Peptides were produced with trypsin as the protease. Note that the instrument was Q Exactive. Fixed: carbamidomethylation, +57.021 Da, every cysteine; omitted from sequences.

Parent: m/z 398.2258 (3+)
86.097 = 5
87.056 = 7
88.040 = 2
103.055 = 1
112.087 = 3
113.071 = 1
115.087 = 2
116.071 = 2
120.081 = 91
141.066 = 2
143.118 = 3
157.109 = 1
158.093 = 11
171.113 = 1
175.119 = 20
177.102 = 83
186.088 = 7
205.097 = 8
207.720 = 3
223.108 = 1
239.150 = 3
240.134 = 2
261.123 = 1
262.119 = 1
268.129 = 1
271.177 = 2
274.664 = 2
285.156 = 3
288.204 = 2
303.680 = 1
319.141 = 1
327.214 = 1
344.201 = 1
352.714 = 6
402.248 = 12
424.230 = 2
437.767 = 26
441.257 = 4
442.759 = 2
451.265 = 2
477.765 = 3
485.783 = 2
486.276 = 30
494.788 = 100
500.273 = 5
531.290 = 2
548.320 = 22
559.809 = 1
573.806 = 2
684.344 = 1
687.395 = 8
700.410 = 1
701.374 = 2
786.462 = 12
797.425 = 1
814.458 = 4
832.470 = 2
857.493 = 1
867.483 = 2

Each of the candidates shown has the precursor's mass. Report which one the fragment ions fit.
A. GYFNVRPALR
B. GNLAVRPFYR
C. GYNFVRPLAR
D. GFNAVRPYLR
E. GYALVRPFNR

Pick D, GFNAVRPYLR. Compare the matched b and y ions: 2 for A, 2 for B, 1 for C, 11 for D and 2 for E.

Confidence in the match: firm
Peak identities: 86.10: Imm-L/I; 87.06: Imm-N; 112.09: Imm-R-NH3; 120.08: Imm-F; 143.12: AV-CO internal; 157.11: y1-H2O; 158.09: y1-NH3; 171.11: AV internal; 175.12: y1; 177.10: a2; 186.09: NA internal; 205.10: b2; 261.12: PY internal; 262.12: FN internal; 271.18: y2-NH3; 274.66: y4²⁺; 285.16: NAV internal; 288.20: y2; 319.14: b3; 327.21: AVR internal; 344.20: y5-NH3²⁺; 352.71: y5²⁺; 402.25: y6²⁺; 437.77: y7²⁺; 441.26: NAVR internal; 451.27: y3; 486.28: y8-NH3²⁺; 494.79: y8²⁺; 531.29: y4-NH3; 548.32: y4; 559.81: y9-NH3²⁺; 687.40: y5-NH3; 786.46: y6-NH3; 857.49: y7-NH3